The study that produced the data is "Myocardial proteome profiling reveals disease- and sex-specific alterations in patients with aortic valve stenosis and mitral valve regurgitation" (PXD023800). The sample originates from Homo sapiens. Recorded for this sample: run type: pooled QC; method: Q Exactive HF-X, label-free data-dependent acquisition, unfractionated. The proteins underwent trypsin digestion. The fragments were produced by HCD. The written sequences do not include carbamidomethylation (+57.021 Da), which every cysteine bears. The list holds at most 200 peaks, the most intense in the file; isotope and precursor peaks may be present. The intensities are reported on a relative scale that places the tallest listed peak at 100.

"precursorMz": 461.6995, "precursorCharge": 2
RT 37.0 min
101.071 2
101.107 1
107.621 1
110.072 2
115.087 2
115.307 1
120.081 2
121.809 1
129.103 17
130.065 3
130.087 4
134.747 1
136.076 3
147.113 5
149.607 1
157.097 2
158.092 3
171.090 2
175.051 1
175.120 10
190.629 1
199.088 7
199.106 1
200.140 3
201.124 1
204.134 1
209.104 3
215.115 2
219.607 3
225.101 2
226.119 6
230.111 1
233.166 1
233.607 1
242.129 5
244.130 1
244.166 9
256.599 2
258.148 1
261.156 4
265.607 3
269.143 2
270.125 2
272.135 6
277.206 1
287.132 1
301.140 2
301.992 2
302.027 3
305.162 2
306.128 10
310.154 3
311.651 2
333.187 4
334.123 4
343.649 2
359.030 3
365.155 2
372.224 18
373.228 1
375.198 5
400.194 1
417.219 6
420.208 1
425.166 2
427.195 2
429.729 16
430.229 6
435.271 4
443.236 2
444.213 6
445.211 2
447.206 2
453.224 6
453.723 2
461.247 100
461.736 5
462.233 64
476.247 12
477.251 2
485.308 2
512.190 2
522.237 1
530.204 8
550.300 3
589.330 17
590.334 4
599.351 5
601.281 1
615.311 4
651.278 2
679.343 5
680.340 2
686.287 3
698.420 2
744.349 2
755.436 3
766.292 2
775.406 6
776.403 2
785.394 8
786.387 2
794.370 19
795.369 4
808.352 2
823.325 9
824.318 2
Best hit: VGDEEW(+31.99)R
Confidence: 0.75
Peak annotations: a2 (129.103), b2 (157.097), y1-NH3 (158.092), y1 (175.120), a3 (244.130), b5-H2O (512.190), y3 (522.237), b5 (530.204), y4 (651.278), y5 (766.292), y6 (823.325)